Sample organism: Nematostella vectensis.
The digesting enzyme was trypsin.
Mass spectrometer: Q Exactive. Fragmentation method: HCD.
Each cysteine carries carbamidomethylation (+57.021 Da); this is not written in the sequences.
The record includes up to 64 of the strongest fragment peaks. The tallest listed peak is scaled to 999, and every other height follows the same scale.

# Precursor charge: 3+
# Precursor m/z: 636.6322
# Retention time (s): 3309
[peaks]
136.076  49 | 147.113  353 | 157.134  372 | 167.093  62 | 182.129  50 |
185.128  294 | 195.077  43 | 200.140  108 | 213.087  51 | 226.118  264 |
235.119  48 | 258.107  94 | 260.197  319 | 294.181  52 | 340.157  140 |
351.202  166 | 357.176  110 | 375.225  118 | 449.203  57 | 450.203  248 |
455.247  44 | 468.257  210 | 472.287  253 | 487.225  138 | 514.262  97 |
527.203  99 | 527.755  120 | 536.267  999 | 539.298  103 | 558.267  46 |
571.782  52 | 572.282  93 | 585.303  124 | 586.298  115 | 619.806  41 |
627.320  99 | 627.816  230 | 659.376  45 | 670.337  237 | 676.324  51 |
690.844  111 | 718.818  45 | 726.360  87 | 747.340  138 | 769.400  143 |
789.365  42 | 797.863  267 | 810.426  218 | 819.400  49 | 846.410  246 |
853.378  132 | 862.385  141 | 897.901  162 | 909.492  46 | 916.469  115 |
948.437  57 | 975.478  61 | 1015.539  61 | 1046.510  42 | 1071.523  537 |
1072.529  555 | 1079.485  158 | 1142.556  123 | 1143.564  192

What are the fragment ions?
147.11 y1 +K | 260.20 y2 +L | 375.23 y3 +D | 659.38 y6 +ANV | 819.40 y7 +C | 948.44 y8 +E | 1079.49 y9 +M | 747.34 y13^2 | 797.86 y14^2 +T | 862.39 y15^2 +E | 897.90 y16^2 +A | 185.13 b2 +LA | 853.38 y15-H2O^2 | 157.13 a2

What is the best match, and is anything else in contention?
LAETGNDKMECANVDLK
Reliability: 0.99